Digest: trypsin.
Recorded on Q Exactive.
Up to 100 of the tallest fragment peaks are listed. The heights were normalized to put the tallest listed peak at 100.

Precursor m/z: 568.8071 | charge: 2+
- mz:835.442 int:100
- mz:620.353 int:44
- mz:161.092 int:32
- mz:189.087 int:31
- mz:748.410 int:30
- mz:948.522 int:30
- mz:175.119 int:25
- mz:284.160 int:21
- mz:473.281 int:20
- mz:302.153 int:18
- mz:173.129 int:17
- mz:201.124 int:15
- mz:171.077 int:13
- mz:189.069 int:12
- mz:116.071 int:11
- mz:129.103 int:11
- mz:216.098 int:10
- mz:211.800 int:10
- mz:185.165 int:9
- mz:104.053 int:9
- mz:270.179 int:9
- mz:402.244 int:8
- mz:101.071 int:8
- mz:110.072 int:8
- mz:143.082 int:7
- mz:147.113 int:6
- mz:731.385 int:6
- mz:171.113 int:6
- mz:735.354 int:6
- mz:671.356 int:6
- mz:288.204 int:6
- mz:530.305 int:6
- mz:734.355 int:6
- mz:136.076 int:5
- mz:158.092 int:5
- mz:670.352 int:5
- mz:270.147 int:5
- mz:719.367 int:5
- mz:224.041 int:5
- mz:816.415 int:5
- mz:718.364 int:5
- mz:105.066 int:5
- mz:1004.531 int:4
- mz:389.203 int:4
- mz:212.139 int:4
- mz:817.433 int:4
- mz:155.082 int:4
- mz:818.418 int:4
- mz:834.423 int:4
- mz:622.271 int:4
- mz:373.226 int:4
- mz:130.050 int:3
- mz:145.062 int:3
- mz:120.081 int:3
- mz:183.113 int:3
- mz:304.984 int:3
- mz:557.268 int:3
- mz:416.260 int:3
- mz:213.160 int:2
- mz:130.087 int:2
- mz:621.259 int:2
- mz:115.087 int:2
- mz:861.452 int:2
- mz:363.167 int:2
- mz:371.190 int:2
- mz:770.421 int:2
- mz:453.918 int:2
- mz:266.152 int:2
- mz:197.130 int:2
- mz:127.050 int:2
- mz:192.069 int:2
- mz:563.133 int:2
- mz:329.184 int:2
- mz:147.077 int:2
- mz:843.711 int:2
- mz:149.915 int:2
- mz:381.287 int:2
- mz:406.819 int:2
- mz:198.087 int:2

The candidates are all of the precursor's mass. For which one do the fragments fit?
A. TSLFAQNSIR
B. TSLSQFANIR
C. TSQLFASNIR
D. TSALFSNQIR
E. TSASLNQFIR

The answer is B. The counts of b and y ions that match are 5 for A, 10 for B, 6 for C, 6 for D and 4 for E.

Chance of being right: 0.99
Fragment matches:
y7: 835.44
y5: 620.35
a2: 161.09
b2: 189.09
y6: 748.41
y8: 948.52
y1: 175.12
b3-H2O: 284.16
y4: 473.28
SL-CO internal: 173.13
SL internal: 201.12
b2-H2O: 171.08
SQ internal: 216.10
y3: 402.24
imm(Q): 101.07
y6-NH3: 731.39
y2: 288.20
y1-NH3: 158.09
b4: 389.20
y7-H2O: 817.43
y7-NH3: 818.42
imm(F): 120.08
SL-H2O internal: 183.11
SQF internal: 363.17
b4-H2O: 371.19
LSQ internal: 329.18
SQ-H2O internal: 198.09